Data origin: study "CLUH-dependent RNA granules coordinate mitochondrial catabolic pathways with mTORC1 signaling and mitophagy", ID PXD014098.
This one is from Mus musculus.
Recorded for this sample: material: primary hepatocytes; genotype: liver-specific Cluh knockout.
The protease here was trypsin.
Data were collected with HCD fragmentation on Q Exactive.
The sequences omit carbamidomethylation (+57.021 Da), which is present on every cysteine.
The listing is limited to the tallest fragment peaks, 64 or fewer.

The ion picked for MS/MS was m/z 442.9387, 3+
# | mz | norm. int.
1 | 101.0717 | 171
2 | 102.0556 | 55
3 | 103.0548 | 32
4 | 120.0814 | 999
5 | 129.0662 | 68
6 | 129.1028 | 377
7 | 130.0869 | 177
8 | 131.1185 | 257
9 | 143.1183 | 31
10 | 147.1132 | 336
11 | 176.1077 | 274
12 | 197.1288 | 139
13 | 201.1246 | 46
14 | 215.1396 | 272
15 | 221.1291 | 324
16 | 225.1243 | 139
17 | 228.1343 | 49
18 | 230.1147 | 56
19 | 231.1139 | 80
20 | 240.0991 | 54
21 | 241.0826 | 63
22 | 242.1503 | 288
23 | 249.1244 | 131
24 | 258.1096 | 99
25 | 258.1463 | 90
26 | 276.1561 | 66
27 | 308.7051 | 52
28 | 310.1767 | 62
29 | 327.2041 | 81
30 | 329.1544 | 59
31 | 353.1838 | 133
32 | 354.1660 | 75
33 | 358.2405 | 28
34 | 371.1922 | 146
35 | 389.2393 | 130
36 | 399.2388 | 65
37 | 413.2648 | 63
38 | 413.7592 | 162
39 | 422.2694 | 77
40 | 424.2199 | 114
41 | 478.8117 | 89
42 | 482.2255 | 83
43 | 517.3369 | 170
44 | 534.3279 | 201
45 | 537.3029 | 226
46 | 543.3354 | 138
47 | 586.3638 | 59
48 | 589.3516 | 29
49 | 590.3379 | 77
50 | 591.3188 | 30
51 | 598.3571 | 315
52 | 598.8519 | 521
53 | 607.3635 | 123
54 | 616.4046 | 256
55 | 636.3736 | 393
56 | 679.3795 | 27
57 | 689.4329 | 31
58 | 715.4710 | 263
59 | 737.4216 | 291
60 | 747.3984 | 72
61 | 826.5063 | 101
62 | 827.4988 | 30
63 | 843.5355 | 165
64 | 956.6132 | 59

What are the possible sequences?
1) IQEIQVVKLEK (confidence 0.99)

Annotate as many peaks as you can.
598.85 [y10-NH3++] | 129.10 [y1-H2O+] | 147.11 [y1+] | 598.36 [y10-H2O++] | 242.15 [b2+] | 715.47 [y6+] | 616.40 [y5+] | 534.33 [y9-H2O++] | 130.09 [y1-NH3+] | 101.07 [Imm-Q] | 517.34 [y4+] | 843.54 [y7+] | 413.76 [y7-NH3++] | 371.19 [b3+] | 225.12 [b2-NH3+] | 543.34 [y9++] | 353.18 [b3-H2O+] | 389.24 [y3+] | 607.36 [y10++] | 826.51 [y7-NH3+] | 258.11 [int(QE)] | 258.15 [y2-H2O+] | 478.81 [y8++] | 327.20 [int(QVV)] | 422.27 [y7++] | 354.17 [b3-NH3+] | 276.16 [y2+] | 413.26 [y7-H2O++] | 956.61 [y8+] | 230.11 [int(QE-CO)] | 102.06 [Imm-E] | 240.10 [int(QE-H2O)] | 308.71 [y5++] | 228.13 [int(QV)] | 358.24 [y6++]
Likely also present: FTVLNYK (2+, m/z 442.75): 249.12 [b2+] | 310.18 [y2+] | 424.22 [y3+] | 537.30 [y4+] | 636.37 [y5+] | 737.42 [y6+]